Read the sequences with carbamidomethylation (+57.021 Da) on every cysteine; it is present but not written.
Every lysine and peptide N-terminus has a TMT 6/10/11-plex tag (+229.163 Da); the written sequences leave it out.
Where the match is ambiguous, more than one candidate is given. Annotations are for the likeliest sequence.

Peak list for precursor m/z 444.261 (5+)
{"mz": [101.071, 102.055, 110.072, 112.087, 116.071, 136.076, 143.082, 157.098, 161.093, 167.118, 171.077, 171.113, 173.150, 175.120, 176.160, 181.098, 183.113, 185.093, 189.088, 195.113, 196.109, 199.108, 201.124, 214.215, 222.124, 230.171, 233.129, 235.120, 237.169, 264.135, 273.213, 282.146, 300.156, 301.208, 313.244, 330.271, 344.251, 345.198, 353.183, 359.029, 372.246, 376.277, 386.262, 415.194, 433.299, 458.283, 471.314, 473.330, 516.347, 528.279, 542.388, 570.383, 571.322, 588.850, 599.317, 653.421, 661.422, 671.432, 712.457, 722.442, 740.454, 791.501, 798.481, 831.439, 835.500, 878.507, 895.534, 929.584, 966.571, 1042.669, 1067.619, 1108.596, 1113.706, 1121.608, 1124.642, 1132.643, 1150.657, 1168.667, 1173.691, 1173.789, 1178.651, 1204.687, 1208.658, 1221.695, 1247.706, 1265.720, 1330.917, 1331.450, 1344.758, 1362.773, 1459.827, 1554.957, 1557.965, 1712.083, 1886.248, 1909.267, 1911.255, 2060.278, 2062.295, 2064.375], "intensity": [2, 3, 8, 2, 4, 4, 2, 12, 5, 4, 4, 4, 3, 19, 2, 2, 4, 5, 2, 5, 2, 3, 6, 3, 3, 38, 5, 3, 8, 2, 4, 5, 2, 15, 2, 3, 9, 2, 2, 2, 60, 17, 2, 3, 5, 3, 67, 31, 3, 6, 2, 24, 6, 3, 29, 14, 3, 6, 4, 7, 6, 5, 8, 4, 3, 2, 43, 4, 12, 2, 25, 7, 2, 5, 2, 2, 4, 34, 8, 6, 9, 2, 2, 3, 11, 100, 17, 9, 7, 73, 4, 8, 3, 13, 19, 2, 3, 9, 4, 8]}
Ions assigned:
mz,ion
1265.720,y9
1362.773,y10
471.314,b3
372.246,b2
895.534,y5
230.171,whole tag
1168.667,y8
1067.619,y7
570.383,b4
175.120,y1
301.208,b1
653.421,b5-H2O
966.571,y6
157.098,internal-SP-CO
1247.706,y9-H2O
344.251,a2
110.072,imm. H
798.481,y4
1344.758,y10-H2O
201.124,internal-VT
671.432,b5
740.454,b6-H2O
185.093,internal-SP
282.146,internal-SPP
161.093,internal-TS-CO
195.113,internal-PP
183.113,internal-VT-H2O
171.077,internal-TS-H2O
273.213,a1
171.113,internal-AV
1459.827,y11
167.118,internal-PP-CO
661.422,y3
235.120,internal-PH
199.108,internal-PT
102.055,imm. E
878.507,y5-NH3
181.098,internal-PT-H2O
542.388,a4
264.135,internal-SPP-H2O
189.088,internal-TS
300.156,internal-PTT
112.087,imm. R-NH3
Sequences that fit: {"AAVVTSPPPTTAPHKER": "99%"}
Theoretical neutral mass: 2216.2683 Da
Share of listed intensity explained: 67%
Bond coverage: 15 of 16
Protein: Alpha-adducin (ADD1, P35611)
Organism: Homo sapiens
Measured neutral mass: 2216.269 Da
Residues the ladder does not order: K15-E16

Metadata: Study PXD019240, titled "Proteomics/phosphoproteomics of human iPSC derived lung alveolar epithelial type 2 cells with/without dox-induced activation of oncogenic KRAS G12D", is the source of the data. The sample was prepared from Homo sapiens. The sample: strain: iPSC line with NKX2-1 GFP and SFTPC tdTomato reporters; material: iPSC-derived alveolar epithelial type 2 cells; genotype: doxycycline-inducible KRAS G12D in AAVS1; extract: whole proteome; tmt mix: doxycycline vs vehicle. Proteins were proteolysed with trypsin. Instrument used: Q Exactive HF-X. The peak lists were processed by MaxQuant, which moves fragments of known charge to their 1+ m/z.